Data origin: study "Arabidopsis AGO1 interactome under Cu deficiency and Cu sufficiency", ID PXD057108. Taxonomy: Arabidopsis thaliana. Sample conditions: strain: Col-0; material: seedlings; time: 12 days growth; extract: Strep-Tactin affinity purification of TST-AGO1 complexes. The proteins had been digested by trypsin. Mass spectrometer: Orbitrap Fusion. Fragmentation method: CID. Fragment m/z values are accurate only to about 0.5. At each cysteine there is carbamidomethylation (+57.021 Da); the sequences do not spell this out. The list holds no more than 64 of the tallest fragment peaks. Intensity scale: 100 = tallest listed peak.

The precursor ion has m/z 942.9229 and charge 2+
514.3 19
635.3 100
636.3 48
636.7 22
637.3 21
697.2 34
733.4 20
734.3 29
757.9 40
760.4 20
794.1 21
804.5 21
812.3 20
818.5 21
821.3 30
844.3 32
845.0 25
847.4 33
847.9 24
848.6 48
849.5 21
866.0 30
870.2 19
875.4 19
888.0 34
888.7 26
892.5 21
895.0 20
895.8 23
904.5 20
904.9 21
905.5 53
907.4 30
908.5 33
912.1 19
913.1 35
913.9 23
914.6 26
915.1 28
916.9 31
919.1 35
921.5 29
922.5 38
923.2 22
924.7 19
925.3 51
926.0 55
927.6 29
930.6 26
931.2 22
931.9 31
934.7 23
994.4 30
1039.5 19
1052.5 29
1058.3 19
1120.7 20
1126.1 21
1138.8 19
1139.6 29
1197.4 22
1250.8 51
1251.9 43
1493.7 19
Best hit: LMFEDECILVDETDR, firm
Molecular formula: C79H125N19O30S2 | Intensity explained: 12% | Residues the ladder does not order: L1-F3, E4-C7, D11-R15
Marked peaks: y5 (635.3), b7 (925.3), y7 (847.4), y6 (734.3), y12 (1493.7)